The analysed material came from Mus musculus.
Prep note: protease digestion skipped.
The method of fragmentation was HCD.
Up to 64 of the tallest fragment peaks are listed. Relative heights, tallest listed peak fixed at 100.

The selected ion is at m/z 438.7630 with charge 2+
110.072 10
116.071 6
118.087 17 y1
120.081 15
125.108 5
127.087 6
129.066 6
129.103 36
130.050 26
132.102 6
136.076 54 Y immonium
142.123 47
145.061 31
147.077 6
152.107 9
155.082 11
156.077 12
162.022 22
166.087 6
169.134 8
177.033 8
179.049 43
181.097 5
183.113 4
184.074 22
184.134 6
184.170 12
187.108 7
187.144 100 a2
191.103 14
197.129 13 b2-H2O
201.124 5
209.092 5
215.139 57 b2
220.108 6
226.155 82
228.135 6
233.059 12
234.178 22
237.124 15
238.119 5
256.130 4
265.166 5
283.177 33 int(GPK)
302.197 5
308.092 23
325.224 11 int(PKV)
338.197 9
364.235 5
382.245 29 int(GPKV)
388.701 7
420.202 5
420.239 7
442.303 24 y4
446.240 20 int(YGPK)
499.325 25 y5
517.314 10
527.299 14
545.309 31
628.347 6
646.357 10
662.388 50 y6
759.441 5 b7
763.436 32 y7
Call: ITYGPKVV (prob. 99%)
PTMs: none
Chemical formula: C42H69N9O11
Monoisotopic mass: 875.5117 Da
Mass error: -0.2 ppm
Intensity explained: 41%
Protein: Fatty acid-binding protein, liver (Fabp1, P12710)
Protein's organism: Mus musculus
Order taken from the database: P5-V7